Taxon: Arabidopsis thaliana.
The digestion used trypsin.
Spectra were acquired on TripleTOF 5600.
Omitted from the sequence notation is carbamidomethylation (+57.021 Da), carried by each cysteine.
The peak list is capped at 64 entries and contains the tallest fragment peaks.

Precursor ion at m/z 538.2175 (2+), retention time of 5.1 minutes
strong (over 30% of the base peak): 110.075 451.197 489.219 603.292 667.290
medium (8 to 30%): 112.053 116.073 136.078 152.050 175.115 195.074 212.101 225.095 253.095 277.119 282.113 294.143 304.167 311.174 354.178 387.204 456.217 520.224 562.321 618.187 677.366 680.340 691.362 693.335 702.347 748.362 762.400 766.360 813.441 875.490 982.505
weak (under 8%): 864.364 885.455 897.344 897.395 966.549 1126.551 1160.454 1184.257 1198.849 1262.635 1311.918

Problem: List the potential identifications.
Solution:
1. NPVFS(ph)M(ox)ER, 0.99

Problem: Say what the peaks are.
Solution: 175.115 = y1, 195.074 = b2-NH3, 212.101 = b2, 294.143 = b3-NH3, 304.167 = y2, 311.174 = b3, 451.197 = y3, 520.224 = y4-H3PO4, 618.187 = y4, 667.290 = y5-H3PO4, 766.360 = y6-H3PO4